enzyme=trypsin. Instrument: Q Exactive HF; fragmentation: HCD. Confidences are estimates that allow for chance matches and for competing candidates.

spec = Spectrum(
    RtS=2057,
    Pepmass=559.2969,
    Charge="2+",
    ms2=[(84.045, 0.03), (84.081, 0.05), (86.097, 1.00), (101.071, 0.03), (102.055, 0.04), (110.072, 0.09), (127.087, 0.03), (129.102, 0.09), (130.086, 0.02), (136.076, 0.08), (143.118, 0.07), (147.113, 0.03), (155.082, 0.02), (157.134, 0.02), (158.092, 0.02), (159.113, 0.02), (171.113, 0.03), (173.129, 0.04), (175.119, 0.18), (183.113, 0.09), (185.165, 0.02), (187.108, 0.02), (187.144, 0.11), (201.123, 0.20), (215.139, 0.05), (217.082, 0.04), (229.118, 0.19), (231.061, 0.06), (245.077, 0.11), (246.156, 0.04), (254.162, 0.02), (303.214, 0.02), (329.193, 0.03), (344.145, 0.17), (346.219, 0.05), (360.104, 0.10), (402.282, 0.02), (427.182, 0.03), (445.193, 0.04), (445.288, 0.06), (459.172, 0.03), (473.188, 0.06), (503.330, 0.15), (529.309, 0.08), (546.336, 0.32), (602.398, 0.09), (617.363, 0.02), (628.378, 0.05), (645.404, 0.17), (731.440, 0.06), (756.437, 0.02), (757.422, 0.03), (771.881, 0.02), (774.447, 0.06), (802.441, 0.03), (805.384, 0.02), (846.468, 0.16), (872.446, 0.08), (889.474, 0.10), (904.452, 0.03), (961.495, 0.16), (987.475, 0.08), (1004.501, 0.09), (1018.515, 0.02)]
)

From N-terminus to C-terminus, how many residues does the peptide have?
Peptide length = 10 residues.

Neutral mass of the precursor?
1116.579 Da, which is the difference m/z − 1.00728 multiplied by 2.

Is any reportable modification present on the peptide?
No modification to report.

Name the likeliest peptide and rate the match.
1. EVDISEKAAR - 95%

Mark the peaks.
| m/z | ion |
|---|---|
| 86.10 | Imm-L/I |
| 201.12 | a2 |
| 229.12 | b2 |
| 175.12 | y1 |
| 344.15 | b3 |
| 889.47 | y8 |
| 445.29 | y4 |
| 774.45 | y7 |
| 84.08 | Imm-K-NH3 |
| 217.08 | int. SE |
| 445.19 | int. DISE |
| 102.06 | a1 |
| 246.16 | y2 |
| 84.05 | Imm-E-H2O |
| 757.42 | y7-NH3 |
| 158.09 | y1-NH3 |
| 756.44 | y7-H2O |

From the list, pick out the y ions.
y1, y2, y4, y7 and y8.